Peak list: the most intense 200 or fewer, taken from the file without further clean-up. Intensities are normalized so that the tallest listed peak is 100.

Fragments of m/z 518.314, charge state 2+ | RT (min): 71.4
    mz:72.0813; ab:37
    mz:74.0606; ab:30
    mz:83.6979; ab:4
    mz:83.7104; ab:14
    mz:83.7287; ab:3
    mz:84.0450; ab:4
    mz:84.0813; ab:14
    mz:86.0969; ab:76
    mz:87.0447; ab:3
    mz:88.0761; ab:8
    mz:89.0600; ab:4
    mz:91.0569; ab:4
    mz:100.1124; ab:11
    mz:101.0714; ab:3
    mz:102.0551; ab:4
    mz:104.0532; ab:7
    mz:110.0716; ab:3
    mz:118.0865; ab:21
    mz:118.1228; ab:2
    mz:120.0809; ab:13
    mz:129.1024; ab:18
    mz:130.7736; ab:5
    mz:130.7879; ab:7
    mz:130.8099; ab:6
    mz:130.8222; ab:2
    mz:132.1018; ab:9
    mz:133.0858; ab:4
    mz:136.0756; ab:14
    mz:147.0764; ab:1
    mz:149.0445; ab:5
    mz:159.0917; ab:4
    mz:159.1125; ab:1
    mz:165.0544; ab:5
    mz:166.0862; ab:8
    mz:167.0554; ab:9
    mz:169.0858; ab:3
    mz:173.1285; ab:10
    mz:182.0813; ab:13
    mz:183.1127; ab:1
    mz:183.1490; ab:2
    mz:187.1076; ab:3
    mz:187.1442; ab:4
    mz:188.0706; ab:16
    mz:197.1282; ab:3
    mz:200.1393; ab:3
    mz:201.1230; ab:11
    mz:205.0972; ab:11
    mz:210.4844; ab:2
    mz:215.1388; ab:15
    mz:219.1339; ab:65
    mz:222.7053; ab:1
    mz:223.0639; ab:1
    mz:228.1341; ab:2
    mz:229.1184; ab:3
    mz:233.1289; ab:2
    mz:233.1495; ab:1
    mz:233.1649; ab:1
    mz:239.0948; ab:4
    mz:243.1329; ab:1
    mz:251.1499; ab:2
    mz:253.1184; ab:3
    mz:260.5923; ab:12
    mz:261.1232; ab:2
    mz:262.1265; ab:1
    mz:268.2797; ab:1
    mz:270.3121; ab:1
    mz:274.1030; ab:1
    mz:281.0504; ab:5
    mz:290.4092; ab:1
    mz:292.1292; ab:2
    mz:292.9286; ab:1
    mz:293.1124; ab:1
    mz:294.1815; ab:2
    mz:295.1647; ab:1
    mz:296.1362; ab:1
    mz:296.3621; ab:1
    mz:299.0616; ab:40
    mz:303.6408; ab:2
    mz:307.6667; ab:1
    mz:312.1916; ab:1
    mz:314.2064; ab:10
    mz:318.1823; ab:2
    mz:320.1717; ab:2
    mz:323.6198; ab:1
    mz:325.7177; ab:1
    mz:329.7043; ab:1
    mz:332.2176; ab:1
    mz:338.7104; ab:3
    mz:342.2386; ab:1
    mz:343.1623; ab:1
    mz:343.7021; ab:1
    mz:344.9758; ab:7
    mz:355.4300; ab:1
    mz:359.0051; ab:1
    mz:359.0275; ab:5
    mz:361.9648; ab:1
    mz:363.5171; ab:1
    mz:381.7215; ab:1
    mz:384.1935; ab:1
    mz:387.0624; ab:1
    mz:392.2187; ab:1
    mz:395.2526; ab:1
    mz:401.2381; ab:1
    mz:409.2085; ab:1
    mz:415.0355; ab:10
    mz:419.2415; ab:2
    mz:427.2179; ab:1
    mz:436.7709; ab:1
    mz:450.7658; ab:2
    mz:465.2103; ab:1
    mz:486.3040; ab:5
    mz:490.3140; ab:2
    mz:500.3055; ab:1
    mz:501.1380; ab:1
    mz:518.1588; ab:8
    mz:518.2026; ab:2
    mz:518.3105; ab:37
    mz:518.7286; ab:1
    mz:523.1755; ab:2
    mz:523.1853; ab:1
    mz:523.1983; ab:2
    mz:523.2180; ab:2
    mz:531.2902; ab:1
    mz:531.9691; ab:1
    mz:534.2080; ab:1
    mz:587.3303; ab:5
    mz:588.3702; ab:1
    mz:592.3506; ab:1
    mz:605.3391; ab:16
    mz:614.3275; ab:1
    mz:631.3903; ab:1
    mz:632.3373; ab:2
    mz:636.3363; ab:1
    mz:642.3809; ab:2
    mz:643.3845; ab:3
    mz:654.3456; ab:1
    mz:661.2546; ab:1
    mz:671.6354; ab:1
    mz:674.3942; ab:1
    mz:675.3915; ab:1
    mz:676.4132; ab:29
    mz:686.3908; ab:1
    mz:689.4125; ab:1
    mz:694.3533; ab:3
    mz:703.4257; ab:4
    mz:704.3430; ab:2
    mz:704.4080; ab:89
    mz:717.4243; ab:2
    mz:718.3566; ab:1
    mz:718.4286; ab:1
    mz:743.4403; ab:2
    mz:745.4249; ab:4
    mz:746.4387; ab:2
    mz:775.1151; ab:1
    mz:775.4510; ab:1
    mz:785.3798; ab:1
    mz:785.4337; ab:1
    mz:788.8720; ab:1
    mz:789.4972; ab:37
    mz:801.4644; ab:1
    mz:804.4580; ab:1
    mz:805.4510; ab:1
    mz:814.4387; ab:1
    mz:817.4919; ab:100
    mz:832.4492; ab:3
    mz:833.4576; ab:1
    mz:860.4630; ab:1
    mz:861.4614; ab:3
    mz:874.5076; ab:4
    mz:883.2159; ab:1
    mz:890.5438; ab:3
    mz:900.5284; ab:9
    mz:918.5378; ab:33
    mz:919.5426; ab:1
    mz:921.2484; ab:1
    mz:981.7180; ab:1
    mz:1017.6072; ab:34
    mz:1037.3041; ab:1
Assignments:
y1+ +V	118.0865
y2+ +T	219.1339
y3+ +L	332.2176
b2+ +YR	320.1717
b3+ +V	419.2415
b5+ +VS	605.3391
b6+ +V	704.4080
b7+ +L	817.4919
b8+ +T	918.5378
y2-H2O+	201.1230
y3-H2O+	314.2064
b5-H2O+	587.3303
b6-H2O++	343.7021
b8-H2O+	900.5284
b8-H2O++	450.7658
a6+	676.4132
a7+	789.4972
a8+	890.5438
parent++	518.3105
internal VS-CO	159.1125
internal VS	187.1076
internal LT-CO	187.1442
internal LT-H2O	197.1282
internal LT	215.1388
internal SVLT	401.2381
imm(V)	72.0813
imm(T)	74.0606
imm(L/I)	86.0969
imm(Y)	136.0756
b8+ 13C	919.5426
Peptide: YRVVSVLTV
ID confidence: near certain
Other possibilities: n/a
Mods: none
Share of listed intensity explained: 57%
Cleavages seen: 6 of 8
Neutral mass: 1034.613 Da

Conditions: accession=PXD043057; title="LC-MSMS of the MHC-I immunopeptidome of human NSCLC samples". The sample under study is from Homo sapiens. Sample conditions: material: lung tumor tissue; clinical group: non-small cell lung carcinoma; extract: MHC class I immunoprecipitation (W6/32), eluted peptides. No digest: the peptides were measured without adding a protease. Run on orbitrap.